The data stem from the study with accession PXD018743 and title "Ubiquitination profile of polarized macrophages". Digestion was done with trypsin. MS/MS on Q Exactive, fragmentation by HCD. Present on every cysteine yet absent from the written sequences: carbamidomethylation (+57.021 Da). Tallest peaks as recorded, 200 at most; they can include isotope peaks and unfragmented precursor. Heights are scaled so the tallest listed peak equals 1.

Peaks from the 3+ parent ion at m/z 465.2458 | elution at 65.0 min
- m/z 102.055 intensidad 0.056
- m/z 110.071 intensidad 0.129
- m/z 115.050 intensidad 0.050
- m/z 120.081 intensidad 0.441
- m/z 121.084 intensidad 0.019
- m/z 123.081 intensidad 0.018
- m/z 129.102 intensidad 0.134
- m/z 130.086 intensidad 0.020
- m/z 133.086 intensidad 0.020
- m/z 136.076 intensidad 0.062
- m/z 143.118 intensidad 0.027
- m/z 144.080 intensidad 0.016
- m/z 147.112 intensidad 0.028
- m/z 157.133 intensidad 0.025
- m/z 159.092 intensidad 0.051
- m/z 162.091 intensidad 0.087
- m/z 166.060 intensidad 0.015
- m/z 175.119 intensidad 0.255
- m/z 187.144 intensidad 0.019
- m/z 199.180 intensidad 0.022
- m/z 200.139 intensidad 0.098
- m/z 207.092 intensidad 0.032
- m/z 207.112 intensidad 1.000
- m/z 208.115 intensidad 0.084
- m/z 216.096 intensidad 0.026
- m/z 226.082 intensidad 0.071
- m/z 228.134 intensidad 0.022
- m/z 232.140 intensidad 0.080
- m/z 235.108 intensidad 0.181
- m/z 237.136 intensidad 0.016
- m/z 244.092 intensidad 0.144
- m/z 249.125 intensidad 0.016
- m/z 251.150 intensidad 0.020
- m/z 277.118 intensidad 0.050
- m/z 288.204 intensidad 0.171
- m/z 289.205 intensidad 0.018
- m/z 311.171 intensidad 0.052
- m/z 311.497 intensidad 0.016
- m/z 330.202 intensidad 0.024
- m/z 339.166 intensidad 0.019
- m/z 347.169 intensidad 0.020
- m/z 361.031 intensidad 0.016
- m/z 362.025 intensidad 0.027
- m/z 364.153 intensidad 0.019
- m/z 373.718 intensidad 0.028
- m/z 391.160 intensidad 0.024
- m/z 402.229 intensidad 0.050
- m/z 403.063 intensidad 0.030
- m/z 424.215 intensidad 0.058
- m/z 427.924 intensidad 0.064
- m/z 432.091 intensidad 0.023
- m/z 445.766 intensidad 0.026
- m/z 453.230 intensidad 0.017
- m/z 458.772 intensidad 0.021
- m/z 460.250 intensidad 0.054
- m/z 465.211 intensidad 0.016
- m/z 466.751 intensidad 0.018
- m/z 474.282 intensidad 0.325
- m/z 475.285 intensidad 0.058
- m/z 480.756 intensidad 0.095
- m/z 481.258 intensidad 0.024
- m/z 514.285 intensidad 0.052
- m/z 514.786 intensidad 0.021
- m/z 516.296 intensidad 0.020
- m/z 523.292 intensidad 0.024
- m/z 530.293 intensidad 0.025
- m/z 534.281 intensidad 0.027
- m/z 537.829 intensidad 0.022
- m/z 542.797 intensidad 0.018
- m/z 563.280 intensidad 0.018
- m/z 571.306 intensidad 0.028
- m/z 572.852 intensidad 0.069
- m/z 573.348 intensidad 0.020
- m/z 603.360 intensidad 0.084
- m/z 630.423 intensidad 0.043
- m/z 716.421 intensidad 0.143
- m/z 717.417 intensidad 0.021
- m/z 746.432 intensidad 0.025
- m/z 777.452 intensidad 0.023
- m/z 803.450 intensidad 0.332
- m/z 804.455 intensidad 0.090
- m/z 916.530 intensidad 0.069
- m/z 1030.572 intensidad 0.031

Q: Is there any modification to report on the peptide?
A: Yes (a diglycine remnant of ubiquitin on K7).

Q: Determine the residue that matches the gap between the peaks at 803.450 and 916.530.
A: The step is 113.080; leucine or isoleucine (L/I) has residue mass 113.084 and matches it.

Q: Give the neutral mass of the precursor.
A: The neutral mass is 1392.716 Da, from (m/z − 1.00728) × 3.

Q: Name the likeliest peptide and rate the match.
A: SFENISK(gg)WLR (99%)

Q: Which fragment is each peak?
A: y1 (175.12) | y2 (288.20) | y3 (474.28) | y4 (716.42) | y5 (803.45) | y5²⁺ (402.23) | y6 (916.53) | y6²⁺ (458.77) | y7 (1030.57) | b2 (235.11) | b3 (364.15) | y8-H2O²⁺ (571.31) | a2 (207.11) | int. NI-CO (200.14) | int. EN-CO (216.10) | int. EN-H2O (226.08) | int. NI (228.13) | int. EN (244.09) | int. FE-CO (249.13) | int. FE (277.12) | int. FEN (391.16) | Imm-E (102.06) | Imm-F (120.08) | Imm-W (159.09) | Imm-F iso1 (121.08) | a2 iso1 (208.12) | y2 iso1 (289.21) | y3 iso1 (475.29) | y5 iso1 (804.46)

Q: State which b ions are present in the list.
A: b2 and b3.

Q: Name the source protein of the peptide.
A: Ras-related protein Rab-10 (Rab10, P61027), residues 96 to 105.

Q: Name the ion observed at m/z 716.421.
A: For m/z 716.421, the assignment is y4: the last 4 residues (KWLR), charge 1+.

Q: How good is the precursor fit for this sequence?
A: The expected m/z is 465.2456, making the error +0.4 ppm.